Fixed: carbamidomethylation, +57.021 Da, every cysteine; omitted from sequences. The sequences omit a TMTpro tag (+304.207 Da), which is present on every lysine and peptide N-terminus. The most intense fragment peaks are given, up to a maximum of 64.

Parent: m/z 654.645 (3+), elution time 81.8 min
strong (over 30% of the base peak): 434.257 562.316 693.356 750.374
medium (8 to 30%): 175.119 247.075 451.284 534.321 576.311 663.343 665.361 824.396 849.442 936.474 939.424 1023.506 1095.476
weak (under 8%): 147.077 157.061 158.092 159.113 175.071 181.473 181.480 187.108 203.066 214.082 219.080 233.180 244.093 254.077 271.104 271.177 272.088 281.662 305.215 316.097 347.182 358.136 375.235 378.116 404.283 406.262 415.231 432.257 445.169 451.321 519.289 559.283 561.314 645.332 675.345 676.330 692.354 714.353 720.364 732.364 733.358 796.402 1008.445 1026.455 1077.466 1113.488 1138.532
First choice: EQMMN[+0.9840]SSVSSGSGSLR 99%
Monoisotopic mass: 1960.9155 Da
Intensity explained: 88%
Protein: Disks large homolog 1 (Dlg1, Q811D0)
Protein's organism: Mus musculus
Residues whose order the peaks leave open: S14-L15
Marked peaks: {"147.08": "SS-CO internal", "157.06": "SS-H2O internal", "158.09": "y1-NH3", "159.11": "SV-CO internal", "175.07": "SS internal", "175.12": "y1", "187.11": "SV internal", "203.07": "N[+0.9840]S internal", "219.08": "MN[+0.9840]-CO internal", "247.08": "MN[+0.9840] internal", "271.18": "y2-NH3", "305.22": "intact tag", "375.24": "y3", "378.12": "MMN[+0.9840] internal", "406.26": "a1", "415.23": "y4-NH3", "432.26": "y4", "434.26": "b1", "519.29": "y5", "534.32": "a2", "559.28": "y6-NH3", "562.32": "b2", "576.31": "y6", "645.33": "y7-H2O", "663.34": "y7", "665.36": "a3", "675.35": "b3-H2O", "676.33": "b3-NH3", "693.36": "b3", "732.36": "y8-H2O", "750.37": "y8", "796.40": "a4", "824.40": "b4", "849.44": "y9", "936.47": "y10", "939.42": "b5", "1008.45": "b6-H2O", "1023.51": "y11", "1026.46": "b6", "1095.48": "b7-H2O", "1113.49": "b7", "1138.53": "y12"}

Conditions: The study covers Homo sapiens and Mus musculus. Experimental condition: run type: fraction series; material: hippocampus; tmt channels: wild type and Crbn knockout mice (4 each); fraction: 14. Proteolytic enzyme: trypsin. The instrument was Orbitrap Eclipse, and the fragmentation method was HCD.